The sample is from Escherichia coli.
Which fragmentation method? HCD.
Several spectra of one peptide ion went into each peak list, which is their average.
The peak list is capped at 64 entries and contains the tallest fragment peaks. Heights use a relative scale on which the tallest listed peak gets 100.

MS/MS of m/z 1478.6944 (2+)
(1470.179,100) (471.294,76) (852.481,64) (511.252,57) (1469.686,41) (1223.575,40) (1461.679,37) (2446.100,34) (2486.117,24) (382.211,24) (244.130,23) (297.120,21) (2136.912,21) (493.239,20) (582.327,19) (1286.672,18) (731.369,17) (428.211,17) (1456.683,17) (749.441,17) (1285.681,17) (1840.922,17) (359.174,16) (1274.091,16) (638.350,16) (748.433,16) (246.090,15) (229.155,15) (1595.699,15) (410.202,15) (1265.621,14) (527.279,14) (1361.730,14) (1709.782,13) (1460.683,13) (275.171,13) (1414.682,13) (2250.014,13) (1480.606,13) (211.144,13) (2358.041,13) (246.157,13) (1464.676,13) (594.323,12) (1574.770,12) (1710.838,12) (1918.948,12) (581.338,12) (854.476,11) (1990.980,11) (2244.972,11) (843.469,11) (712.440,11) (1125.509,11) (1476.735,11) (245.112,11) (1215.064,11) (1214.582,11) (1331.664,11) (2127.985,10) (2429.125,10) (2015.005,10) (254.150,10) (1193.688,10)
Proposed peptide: MNIINGGEHADN(+0.98)NVDIQ(+0.98)EFMIQPVGAK, probability 20%; MNIIN(+0.98)GGEHADNNVDIQ(+0.98)EFMIQPVGAK, probability 20%; MNIINGGEHADN(+0.98)N(+0.98)VDIQEFMIQPVGAK, probability 15%; MNIIN(+0.98)GGEHADNN(+0.98)VDIQEFMIQPVGAK, probability 15%
Positional isomers that this scan does not fully resolve.
Fragment ions (first sequence): 1470.179: precursor-NH3++, 471.294: y5+, 1469.686: precursor-H2O++, 2486.117: b22+, 382.211: int(QPVG), 582.327: y6-NH3+, 359.174: b3+, 246.090: b2+, 1595.699: b15+, 1361.730: y12+, 275.171: y3+, 1480.606: b14+, 2358.041: b21+, 1990.980: y18+, 2244.972: b20+, 843.469: y8+, 712.440: y7+, 1476.735: y13+, 2127.985: y19+, 254.150: int(PVG)